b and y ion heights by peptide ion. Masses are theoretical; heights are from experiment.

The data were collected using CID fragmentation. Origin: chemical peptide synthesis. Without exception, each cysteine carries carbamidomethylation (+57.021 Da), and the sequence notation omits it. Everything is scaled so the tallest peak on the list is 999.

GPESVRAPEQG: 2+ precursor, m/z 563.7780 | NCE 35
[
526.2620, 999 <b10++>
697.3628, 819 <b7>
657.3315, 699 <y6>
430.1932, 629 <y4>
626.3256, 430 <b6>
923.4581, 410 <b9>
501.2303, 390 <y5>
843.4319, 310 <y8>
756.3999, 210 <y7>
470.2245, 200 <b5>
284.1241, 130 <b3>
972.4745, 110 <y9>
204.0979, 100 <y2>
462.2327, 80 <b9++>
535.2673, 70 <y10++>
333.1405, 50 <y3>
794.4155, 50 <b8>
397.7114, 40 <b8++>
371.1561, 30 <b4>
486.7409, 30 <y9++>
]

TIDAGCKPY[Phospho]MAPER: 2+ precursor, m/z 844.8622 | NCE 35
[
943.3743, 999 <y7>
680.2829, 719 <y11++>
737.7964, 390 <y12++>
401.2031, 160 <b4>
1071.4692, 160 <y8>
1288.5101, 150 <b11>
644.7643, 140 <y10++>
472.2514, 120 <y4>
746.3502, 90 <b7>
536.2383, 60 <y8++>
603.2919, 50 <y5>
618.2552, 40 <b6>
794.3384, 30 <y13++>
1217.4730, 30 <b10>
1474.5854, 30 <y12>
1514.6056, 30 <b13>
330.1660, 20 <b3>
1231.5000, 20 <y9>
458.2245, 10 <b5>
616.2536, 10 <y9++>
757.8064, 10 <b13++>
1086.4326, 10 <b9>
1359.5585, 10 <y11>
]

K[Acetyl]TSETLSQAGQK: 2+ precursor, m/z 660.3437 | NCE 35
[
1048.5270, 999 <y10>
618.3206, 719 <y6>
832.4523, 509 <y8>
731.4046, 340 <y7>
272.1605, 280 <b2>
403.2299, 240 <y4>
961.4949, 190 <y9>
332.1928, 160 <y3>
531.2885, 160 <y5>
488.2351, 130 <b4>
702.3668, 120 <b6>
988.4946, 110 <b9>
1149.5746, 90 <y11>
1173.5746, 90 <b11>
359.1925, 80 <b3>
589.2828, 80 <b5>
917.4575, 70 <b8>
789.3989, 40 <b7>
1045.5160, 30 <b10>
275.1714, 20 <y2>
587.2910, 20 <b11++>
]

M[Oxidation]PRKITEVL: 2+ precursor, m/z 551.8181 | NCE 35
[
486.2708, 999 <b8++>
436.7366, 170 <b7++>
529.2915, 150 <b4>
642.3755, 150 <b5>
231.1703, 130 <y2>
478.3004, 130 <y8++>
872.4658, 100 <b7>
743.4233, 70 <b6>
429.7740, 50 <y7++>
401.1966, 30 <b3>
372.2153, 20 <b6++>
461.2606, 20 <y4>
245.0954, 10 <b2>
360.2129, 10 <y3>
702.4396, 10 <y6>
971.5342, 10 <b8>
]

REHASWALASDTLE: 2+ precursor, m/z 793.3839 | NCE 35
[
719.8573, 999 <b13++>
951.4796, 591 <b8>
663.3153, 559 <b12++>
1022.5167, 537 <b9>
612.7914, 333 <b11++>
838.3954, 290 <b7>
767.3583, 247 <b6>
1109.5487, 129 <b10>
1224.5756, 129 <b11>
511.7620, 118 <b9++>
748.3723, 118 <y7>
1325.6233, 118 <b12>
476.2434, 97 <b8++>
494.2470, 86 <b4>
581.2791, 86 <b5>
635.2883, 86 <y6>
555.2780, 75 <b10++>
564.2512, 75 <y5>
261.1445, 64 <y2>
1005.4888, 64 <y9>
286.1510, 54 <b2>
419.7014, 54 <b7++>
423.2099, 54 <b3>
819.4094, 54 <y8>
1092.5208, 43 <y10>
650.8120, 32 <y12++>
1300.6168, 32 <y12>
362.1922, 21 <y3>
477.2191, 21 <y4>
715.3333, 11 <y13++>
1163.5579, 11 <y11>
1438.7074, 11 <b13>
]

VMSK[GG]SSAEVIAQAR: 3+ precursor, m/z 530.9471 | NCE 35
[
680.8626, 999 <y12++>
445.2518, 380 <y4>
673.3427, 380 <b12++>
558.3358, 330 <y5>
517.2527, 260 <b9++>
573.7948, 230 <b10++>
393.7271, 170 <y7++>
374.2146, 150 <y3>
657.4042, 130 <y6>
560.2861, 110 <b4>
467.7186, 100 <b8++>
609.3134, 100 <b11++>
637.3466, 100 <y11++>
516.2776, 90 <y10++>
175.1190, 80 <y1>
472.7616, 80 <y9++>
231.1162, 70 <b2>
786.4468, 70 <y7>
429.2456, 60 <y8++>
318.1482, 50 <b3>
403.1973, 50 <b7++>
746.3828, 50 <y13++>
1033.4983, 50 <b9>
246.1561, 40 <y2>
647.3181, 40 <b5>
279.6715, 30 <y5++>
708.8612, 30 <b13++>
734.3502, 30 <b6>
934.4299, 30 <b8>
187.6110, 20 <y3++>
324.1627, 20 <b5++>
329.2057, 20 <y6++>
223.1295, 10 <y4++>
280.6467, 10 <b4++>
805.3873, 10 <b7>
]

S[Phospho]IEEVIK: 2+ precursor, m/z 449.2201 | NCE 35
[
617.3505, 999 <y5>
410.1323, 400 <b3>
147.1128, 290 <y1>
751.3274, 210 <b6>
260.1969, 200 <y2>
488.3079, 170 <y4>
281.0897, 150 <b2>
359.2653, 100 <y3>
638.2433, 90 <b5>
365.7209, 50 <y6++>
730.4345, 50 <y6>
539.1749, 40 <b4>
309.1789, 30 <y5++>
]

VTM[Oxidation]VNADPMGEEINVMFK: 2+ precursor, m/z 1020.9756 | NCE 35
[
1294.6171, 999 <y11>
1409.6439, 370 <y12>
747.3342, 220 <b7>
1066.5238, 180 <y9>
1594.7240, 160 <y14>
425.2217, 140 <y3>
638.3331, 130 <y5>
1480.6810, 130 <y13>
1616.7295, 130 <b15>
880.4597, 110 <y7>
975.4274, 100 <b9>
632.3073, 90 <b6>
1403.6182, 80 <b13>
920.9175, 70 <y16++>
1161.4915, 70 <b11>
751.4171, 60 <y6>
447.2272, 50 <b4>
561.2701, 50 <b5>
971.4414, 50 <y17++>
1693.7924, 50 <y15>
1747.7699, 50 <b16>
348.1588, 40 <b3>
524.2901, 40 <y4>
1290.5341, 40 <b12>
533.7655, 30 <y9++>
1009.5023, 30 <y8>
1517.6610, 30 <b14>
294.1812, 20 <y2>
847.3998, 20 <y15++>
1197.5642, 20 <y10>
1894.8384, 20 <b17>
]

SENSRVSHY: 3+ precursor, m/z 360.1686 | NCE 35
[
431.7119, 999 <y7++>
496.2332, 160 <y8++>
217.0819, 130 <b2>
374.6905, 90 <y6++>
449.2123, 50 <b8++>
182.0812, 30 <y1>
287.6326, 10 <b5++>
406.1721, 10 <y3>
505.2405, 10 <y4>
]

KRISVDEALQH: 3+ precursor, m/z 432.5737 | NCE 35
[
468.2565, 999 <y4>
350.2110, 969 <b6++>
570.8222, 889 <b10++>
397.2194, 719 <y3>
156.0768, 539 <y1>
597.2991, 440 <y5>
406.2009, 430 <y7++>
414.7323, 360 <b7++>
584.3879, 310 <b5>
712.3260, 300 <y6>
506.7929, 250 <b9++>
284.1353, 240 <y2>
450.2509, 240 <b8++>
356.6667, 160 <y6++>
398.2874, 160 <b3>
234.6319, 130 <y4++>
292.6976, 130 <b5++>
699.4148, 100 <b6>
811.3945, 90 <y7>
285.2033, 60 <b2>
199.1133, 40 <y3++>
485.3195, 40 <b4>
828.4574, 40 <b7>
899.4945, 30 <b8>
243.1634, 20 <b4++>
299.1532, 20 <y5++>
1012.5786, 20 <b9>
]

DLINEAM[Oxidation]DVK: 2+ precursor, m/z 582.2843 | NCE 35
[
822.3662, 999 <y7>
1017.4557, 440 <b9>
468.2288, 400 <y8++>
229.1183, 240 <b2>
342.2024, 210 <b3>
935.4503, 210 <y8>
708.3232, 140 <y6>
508.2436, 100 <y4>
361.2082, 80 <y3>
456.2453, 50 <b4>
656.3250, 50 <b6>
918.3873, 50 <b8>
246.1812, 40 <y2>
803.3604, 40 <b7>
524.7708, 20 <y9++>
411.6867, 10 <y7++>
]